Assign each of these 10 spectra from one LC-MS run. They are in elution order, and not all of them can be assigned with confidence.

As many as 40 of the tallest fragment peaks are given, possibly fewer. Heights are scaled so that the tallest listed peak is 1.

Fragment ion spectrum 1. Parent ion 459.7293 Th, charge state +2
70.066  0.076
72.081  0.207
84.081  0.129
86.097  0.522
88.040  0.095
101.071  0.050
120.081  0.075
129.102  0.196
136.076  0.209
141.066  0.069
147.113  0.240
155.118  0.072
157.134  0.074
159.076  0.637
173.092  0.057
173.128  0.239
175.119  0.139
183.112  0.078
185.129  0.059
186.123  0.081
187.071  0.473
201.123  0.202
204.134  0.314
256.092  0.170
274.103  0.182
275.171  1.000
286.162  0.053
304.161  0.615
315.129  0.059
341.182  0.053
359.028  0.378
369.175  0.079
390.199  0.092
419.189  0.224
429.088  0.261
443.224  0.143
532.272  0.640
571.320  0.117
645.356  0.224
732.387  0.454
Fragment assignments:
- 175.119: y(1) +R
- 304.161: y(2) +E
- 419.189: y(3) +D
- 532.272: y(4) +L
- 645.356: y(5) +I
- 732.387: y(6) +S
- 187.071: b(2) +DA
- 274.103: b(3) +S
- 256.092: b(3)-H2O
- 369.175: b(4)-H2O
- 88.040: a(1)
- 159.076: a(2)
- 173.128: int. SI-CO
- 183.112: int. SI-H2O
- 201.123: int. SI
- 86.097: imm. L/I
Candidates, best first:
1) DASILDER (confidence 99%)
Mass error: -1.5 ppm
Protein's organism: Synechocystis sp.
Peptide ends: one end was not made by the enzyme

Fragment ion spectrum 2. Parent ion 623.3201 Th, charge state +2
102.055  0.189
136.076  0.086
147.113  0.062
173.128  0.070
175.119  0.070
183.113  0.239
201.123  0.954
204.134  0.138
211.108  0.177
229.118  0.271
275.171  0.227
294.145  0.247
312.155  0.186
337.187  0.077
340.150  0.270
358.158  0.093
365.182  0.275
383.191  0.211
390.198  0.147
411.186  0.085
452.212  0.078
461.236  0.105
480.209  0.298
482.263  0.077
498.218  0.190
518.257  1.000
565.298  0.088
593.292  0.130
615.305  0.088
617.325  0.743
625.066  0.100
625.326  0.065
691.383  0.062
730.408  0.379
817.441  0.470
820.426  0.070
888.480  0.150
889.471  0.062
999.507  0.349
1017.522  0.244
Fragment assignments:
- 147.113: y(1) +K
- 204.134: y(2) +G
- 275.171: y(3) +A
- 390.198: y(4) +D
- 461.236: y(5) +A
- 518.257: y(6) +G
- 617.325: y(7) +V
- 730.408: y(8) +L
- 817.441: y(9) +S
- 888.480: y(10) +A
- 1017.522: y(11) +T[+27.9949]
- 229.118: b(2) +EV
- 358.158: b(3) +T[+27.9949]
- 999.507: y(11)-H2O
- 211.108: b(2)-H2O
- 340.150: b(3)-H2O
- 411.186: b(4)-H2O
- 498.218: b(5)-H2O
- 102.055: a(1)
- 201.123: a(2)
Candidates, best first:
1) EVT[+27.9949]ASLVGADAGK (confidence 90%)
Mass error: +0.6 ppm
Protein's organism: Synechocystis sp.

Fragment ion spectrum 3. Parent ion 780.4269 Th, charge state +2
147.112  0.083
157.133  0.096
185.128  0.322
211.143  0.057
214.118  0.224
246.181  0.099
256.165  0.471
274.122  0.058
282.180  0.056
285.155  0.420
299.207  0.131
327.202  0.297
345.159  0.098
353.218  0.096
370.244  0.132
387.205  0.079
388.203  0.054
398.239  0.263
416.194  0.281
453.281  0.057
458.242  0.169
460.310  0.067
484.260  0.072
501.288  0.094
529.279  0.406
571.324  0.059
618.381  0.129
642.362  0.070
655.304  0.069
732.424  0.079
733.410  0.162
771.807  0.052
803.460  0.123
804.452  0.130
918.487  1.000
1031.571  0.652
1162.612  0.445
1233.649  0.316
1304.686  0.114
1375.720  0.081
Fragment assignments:
- 147.112: y(1) +K
- 246.181: y(2) +V
- 460.310: y(4) +TI
- 618.381: y(6) +SA
- 732.424: y(7) +N
- 803.460: y(8) +A
- 918.487: y(9) +N[+0.9840]
- 1031.571: y(10) +I
- 1162.612: y(11) +M
- 1233.649: y(12) +A
- 1304.686: y(13) +A
- 1375.720: y(14) +A
- 185.128: b(2) +IA
- 256.165: b(3) +A
- 327.202: b(4) +A
- 398.239: b(5) +A
- 529.279: b(6) +M
- 642.362: b(7) +I
- 157.133: a(2)
- 299.207: a(4)
- 370.244: a(5)
- 501.288: a(6)
- 214.118: int. AAA
- 274.122: int. AAM
- 285.155: int. AAAA
- 345.159: int. AAAM
- 387.205: int. AAMI
Candidates, best first:
1) IAAAAMIN[+0.9840]ANSATIVK (confidence 50%)
2) IAAAAMINAN[+0.9840]SATIVK (confidence 45%)
The site of the modification is ambiguous.
Protein's organism: Synechocystis sp.

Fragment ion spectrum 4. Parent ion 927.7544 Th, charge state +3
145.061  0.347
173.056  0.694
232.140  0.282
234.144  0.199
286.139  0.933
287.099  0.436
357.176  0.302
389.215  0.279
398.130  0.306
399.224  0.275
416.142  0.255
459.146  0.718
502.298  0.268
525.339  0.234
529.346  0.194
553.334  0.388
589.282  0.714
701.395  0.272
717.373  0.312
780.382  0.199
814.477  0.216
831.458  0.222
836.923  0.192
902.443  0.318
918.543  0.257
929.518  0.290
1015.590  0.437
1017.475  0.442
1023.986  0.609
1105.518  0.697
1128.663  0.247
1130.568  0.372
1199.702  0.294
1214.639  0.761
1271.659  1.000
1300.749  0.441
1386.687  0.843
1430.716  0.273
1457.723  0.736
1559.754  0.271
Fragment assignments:
- 234.144: y(2) +SK
- 589.282: y(5) +PEE
- 717.373: y(6) +K
- 1017.475: y(9) +NAD
- 1130.568: y(10) +I
- 1430.716: y(13) +SNV
- 1559.754: y(14) +E
- 780.382: y(14)²⁺
- 836.923: y(15)²⁺ +I
- 902.443: y(16)²⁺ +M
- 1023.986: y(18)²⁺ +NE
- 1105.518: y(19)²⁺ +Y
- 173.056: b(1) +[+43.0058]-E
- 459.146: b(4) +GND
- 286.139: y(5)-H2O²⁺
- 145.061: a(1)
- 287.099: int. GND
Candidates, best first:
1) [+43.0058]-EGNDLYNEMIESNVINADKPEESK (confidence 85%)
2) something else (confidence 15%)
Mass error: -1.2 ppm
Protein's organism: Synechocystis sp.

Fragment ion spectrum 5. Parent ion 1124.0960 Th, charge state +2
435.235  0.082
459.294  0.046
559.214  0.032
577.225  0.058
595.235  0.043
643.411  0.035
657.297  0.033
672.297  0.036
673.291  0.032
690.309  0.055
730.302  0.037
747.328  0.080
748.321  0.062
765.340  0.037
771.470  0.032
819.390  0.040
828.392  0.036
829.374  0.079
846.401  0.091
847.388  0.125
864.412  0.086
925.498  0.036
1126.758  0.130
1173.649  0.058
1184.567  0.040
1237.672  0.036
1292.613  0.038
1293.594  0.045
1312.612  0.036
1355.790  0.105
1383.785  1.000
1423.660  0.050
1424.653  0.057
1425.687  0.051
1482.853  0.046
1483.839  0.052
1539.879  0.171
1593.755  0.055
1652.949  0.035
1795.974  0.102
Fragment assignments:
- 459.294: y(4)
- 643.411: y(6) +AI
- 771.470: y(7) +Q
- 1173.649: y(11)
- 1383.785: y(13) +PI
- 1482.853: y(14) +V
- 1539.879: y(15) +G
- 1652.949: y(16) +L
- 595.235: b(5)
- 765.340: b(7) +LG
- 864.412: b(8) +V
- 577.225: b(5)-H2O
- 690.309: b(6)-H2O
- 747.328: b(7)-H2O
- 748.321: b(7)-NH3
- 846.401: b(8)-H2O
- 847.388: b(8)-NH3
Candidates, best first:
1) ETYNSLGVPISS[+27.9949]TVQAIQAIK (confidence 15%)
2) ETYNSLGVPIS[+27.9949]STVQAIQAIK (confidence 15%)
3) ETYNSLGVPISST[+27.9949]VQAIQAIK (confidence 5%)
4) something else (confidence 65%)
The site of the modification is ambiguous.

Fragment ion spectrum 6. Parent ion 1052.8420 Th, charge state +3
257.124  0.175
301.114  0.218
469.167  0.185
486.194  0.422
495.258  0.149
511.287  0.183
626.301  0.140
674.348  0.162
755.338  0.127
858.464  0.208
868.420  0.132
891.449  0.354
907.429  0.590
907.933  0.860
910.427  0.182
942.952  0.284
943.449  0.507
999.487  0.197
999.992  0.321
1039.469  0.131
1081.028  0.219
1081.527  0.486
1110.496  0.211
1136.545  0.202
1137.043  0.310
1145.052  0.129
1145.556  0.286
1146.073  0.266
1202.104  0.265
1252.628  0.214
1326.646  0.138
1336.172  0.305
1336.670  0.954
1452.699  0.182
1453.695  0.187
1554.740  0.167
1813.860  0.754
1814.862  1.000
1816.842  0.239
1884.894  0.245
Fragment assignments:
- 495.258: y(4)
- 626.301: y(5) +M
- 910.427: y(7) +HF
- 1039.469: y(8) +E
- 1110.496: y(9) +A
- 1452.699: y(13)
- 1813.860: y(16) +PYT
- 907.429: y(16)²⁺
- 1884.894: y(17) +A
- 942.952: y(17)²⁺
- 999.487: y(18)²⁺ +L
- 1081.028: y(19)²⁺ +Y
- 1145.052: y(20)²⁺ +Q
- 1336.172: y(24)²⁺
- 257.124: b(3) +ANA
- 486.194: b(5) +ND
- 755.338: b(8) +PAT
- 868.420: b(9) +L
- 1136.545: y(20)-NH3²⁺
- 469.167: b(5)-NH3
- 1326.646: b(13)-NH3
- 1814.862: b(18)-H2O
- 301.114: int. AND
- 511.287: int. PATLQ
- 674.348: int. PATLQY
- 907.933: y(16)²⁺+i
- 943.449: y(17)²⁺+i
- 999.992: y(18)²⁺+i
- 1081.527: y(19)²⁺+i
- 1137.043: y(20)-NH3²⁺+i
- 1145.556: y(20)²⁺+i
- 1453.695: y(13)+i
Candidates, best first:
1) ANANDPATLQYLAPYTGATLAEHFMYQGK (confidence 99%)
Mass error: +0.6 ppm
Protein's organism: Synechocystis sp.
Peptide ends: one end was not made by the enzyme

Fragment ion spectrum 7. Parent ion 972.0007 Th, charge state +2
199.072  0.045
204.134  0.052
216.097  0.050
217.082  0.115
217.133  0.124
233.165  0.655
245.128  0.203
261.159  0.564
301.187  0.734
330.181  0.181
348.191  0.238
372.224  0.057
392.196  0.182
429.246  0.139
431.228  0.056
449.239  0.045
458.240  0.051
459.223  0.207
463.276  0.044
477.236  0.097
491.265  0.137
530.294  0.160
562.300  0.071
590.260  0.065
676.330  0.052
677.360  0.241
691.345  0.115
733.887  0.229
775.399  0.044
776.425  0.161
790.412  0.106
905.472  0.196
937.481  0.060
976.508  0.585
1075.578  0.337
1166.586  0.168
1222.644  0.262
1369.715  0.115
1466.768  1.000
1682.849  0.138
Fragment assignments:
- 204.134: y(2) +GK
- 301.187: y(3) +P
- 372.224: y(4) +A
- 429.246: y(5) +G
- 530.294: y(6) +T
- 677.360: y(7) +F
- 776.425: y(8) +V
- 905.472: y(9) +E
- 976.508: y(10) +A
- 1075.578: y(11) +V
- 1222.644: y(12) +F
- 1369.715: y(13) +F
- 1466.768: y(14) +P
- 733.887: y(14)²⁺
- 1682.849: y(16) +SQ[+0.9840]
- 261.159: b(2) +FL
- 348.191: b(3) +S
- 477.236: b(4) +Q[+0.9840]
- 330.181: b(3)-H2O
- 459.223: b(4)-H2O
- 233.165: a(2)
- 449.239: a(4)
- 199.072: int. SQ[+0.9840]-H2O
- 217.082: int. SQ[+0.9840]
- 217.133: int. PF-CO
- 245.128: int. PF
- 392.196: int. PFF
- 491.265: int. PFFV
- 562.300: int. PFFVA
- 691.345: int. PFFVAE
Candidates, best first:
1) FLSQ[+0.9840]PFFVAEVFTGAPGK (confidence 98%)
Mass error: -0.4 ppm
Protein's organism: Synechocystis sp.

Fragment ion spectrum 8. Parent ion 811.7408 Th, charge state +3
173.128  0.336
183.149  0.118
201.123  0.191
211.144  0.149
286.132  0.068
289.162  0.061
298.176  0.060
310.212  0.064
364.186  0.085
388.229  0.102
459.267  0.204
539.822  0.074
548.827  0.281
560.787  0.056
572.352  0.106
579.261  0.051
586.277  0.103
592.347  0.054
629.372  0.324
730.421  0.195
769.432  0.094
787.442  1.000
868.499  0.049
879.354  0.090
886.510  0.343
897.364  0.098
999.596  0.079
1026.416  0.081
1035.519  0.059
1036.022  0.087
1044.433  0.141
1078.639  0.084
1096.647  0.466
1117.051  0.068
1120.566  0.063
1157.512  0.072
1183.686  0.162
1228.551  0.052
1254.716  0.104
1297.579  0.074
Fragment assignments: no ion series assigned
Candidates, best first: unassigned

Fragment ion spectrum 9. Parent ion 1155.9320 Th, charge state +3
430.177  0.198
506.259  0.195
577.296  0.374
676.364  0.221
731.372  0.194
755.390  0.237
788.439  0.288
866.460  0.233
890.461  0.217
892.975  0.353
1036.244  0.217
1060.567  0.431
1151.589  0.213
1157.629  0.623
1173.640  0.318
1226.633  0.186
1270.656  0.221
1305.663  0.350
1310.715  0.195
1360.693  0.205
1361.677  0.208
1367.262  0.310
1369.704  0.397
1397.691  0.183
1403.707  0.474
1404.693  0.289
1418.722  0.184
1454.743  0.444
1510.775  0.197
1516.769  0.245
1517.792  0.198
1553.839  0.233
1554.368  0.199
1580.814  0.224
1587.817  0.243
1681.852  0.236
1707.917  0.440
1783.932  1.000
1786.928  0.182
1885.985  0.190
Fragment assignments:
- 506.259: y(5)
- 577.296: y(6) +A
- 676.364: y(7) +V
- 890.461: y(9) +DV
- 1060.567: y(11) +GL
- 1173.640: y(12) +L
- 1403.707: y(14) +DD
- 1516.769: y(15) +I
- 1587.817: y(16) +A
- 1783.932: y(18) +PV
- 1157.629: y(24)²⁺
- 866.460: b(9)
- 1151.589: b(12) +DAV
- 755.390: b(16)²⁺
- 1580.814: b(17) +A
- 1681.852: b(18) +T
- 1270.656: y(13)-H2O
Candidates, best first:
1) AHGGALM[+15.9949]IVDAVTSLGATPVAIDDLGLDVVASGSQK picked at isotope +1 (confidence 85%)
2) something else (confidence 15%)
Protein's organism: Synechocystis sp.

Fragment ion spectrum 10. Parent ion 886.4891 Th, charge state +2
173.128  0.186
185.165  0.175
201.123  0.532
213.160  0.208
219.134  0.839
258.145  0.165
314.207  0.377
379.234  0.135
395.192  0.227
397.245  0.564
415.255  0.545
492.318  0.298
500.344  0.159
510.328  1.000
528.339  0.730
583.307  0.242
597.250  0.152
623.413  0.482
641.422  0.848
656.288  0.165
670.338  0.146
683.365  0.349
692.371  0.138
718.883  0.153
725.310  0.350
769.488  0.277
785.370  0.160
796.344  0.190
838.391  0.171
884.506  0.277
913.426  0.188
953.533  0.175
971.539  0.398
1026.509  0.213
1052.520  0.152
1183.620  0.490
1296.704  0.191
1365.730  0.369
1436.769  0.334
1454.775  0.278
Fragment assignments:
- 219.134: y(2) +LS
- 201.123: b(2) +SL
- 314.207: b(3) +L
- 415.255: b(4) +T
- 528.339: b(5) +L
- 641.422: b(6) +L
- 769.488: b(7) +Q
- 884.506: b(8) +D
- 971.539: b(9) +S
- 1183.620: b(11) +PD
- 1296.704: b(12) +L
- 1454.775: b(14) +SA
- 397.245: b(4)-H2O
- 510.328: b(5)-H2O
- 623.413: b(6)-H2O
- 953.533: b(9)-H2O
- 1365.730: b(13)-H2O
- 1436.769: b(14)-H2O
- 173.128: a(2)
- 500.344: a(5)
- 185.165: int. VL-CO
- 213.160: int. VL
- 258.145: int. SAV
- 583.307: int. PDLSAV
Candidates, best first:
1) SLLTLLQDSPDLSAVLS (confidence 99%)
Mass error: +1.2 ppm
Protein's organism: Synechocystis sp.
Peptide ends: one end was not made by the enzyme

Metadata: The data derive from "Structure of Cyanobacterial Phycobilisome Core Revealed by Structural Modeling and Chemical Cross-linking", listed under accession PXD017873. Organism: Synechocystis sp. PCC 6803 substr. GT-S. The study aims to model the structure of the cyanobacterial phycobilisome core and its coupling to the photosystems. Isolated phycobilisome core preparations were cross-linked with an isotope-coded cross-linker, and the cross-links were identified by mass spectrometry. The cross-link restraints were combined with homology modeling. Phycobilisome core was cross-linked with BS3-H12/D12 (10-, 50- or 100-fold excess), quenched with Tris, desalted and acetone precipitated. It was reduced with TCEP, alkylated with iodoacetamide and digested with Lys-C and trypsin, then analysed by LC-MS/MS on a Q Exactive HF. Sample details: treatment: BS3 chemical cross-linking. Proteolytic enzyme: trypsin. Instrument | Q Exactive HF.